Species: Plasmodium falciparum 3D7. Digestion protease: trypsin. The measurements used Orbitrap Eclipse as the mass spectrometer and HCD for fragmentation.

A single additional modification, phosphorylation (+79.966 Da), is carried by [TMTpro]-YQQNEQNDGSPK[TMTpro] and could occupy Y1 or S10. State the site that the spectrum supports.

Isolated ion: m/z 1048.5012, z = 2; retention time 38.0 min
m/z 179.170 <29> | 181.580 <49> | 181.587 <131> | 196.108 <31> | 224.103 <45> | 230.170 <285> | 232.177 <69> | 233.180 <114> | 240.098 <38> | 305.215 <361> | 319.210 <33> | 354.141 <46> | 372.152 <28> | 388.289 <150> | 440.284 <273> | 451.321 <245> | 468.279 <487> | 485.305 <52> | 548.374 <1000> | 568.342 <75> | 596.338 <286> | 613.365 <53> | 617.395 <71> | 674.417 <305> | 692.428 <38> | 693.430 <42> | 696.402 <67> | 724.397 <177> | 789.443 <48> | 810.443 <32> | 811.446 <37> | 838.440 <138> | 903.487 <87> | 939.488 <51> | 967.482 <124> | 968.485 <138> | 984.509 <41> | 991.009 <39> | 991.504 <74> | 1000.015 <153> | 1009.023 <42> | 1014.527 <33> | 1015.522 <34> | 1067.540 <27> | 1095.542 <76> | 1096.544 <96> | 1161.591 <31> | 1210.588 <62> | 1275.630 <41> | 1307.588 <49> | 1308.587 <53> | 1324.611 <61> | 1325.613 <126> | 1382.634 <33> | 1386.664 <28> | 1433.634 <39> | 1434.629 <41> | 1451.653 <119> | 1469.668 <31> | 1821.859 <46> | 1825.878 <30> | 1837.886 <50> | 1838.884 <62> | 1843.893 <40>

For b1 at 468.279, b2 at 596.338 and b3 at 724.397, S10 gives a match and placement on Y1 gives none. Modified at S10: [TMTpro]-YQQNEQNDGS[Phospho]PK[TMTpro].

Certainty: 99%
Explained peaks: y2 548.37, b1 468.28, cleaved tag 305.22, y4-H3PO4 674.42, b2 596.34, a1 440.28, y1 451.32, b3 724.40, b4 838.44, b5 isotope 968.49, b5 967.48, b6 isotope 1096.54, y6-H3PO4 903.49, b6 1095.54, a2 568.34, y3-H3PO4 617.40, a3 696.40, b8 1324.61, b8-NH3 isotope 1308.59, a5 939.49, b8-NH3 1307.59, y5-H3PO4 789.44, internal-QNE-H2O 354.14, a4 810.44, internal-QNE 372.15, a6 1067.54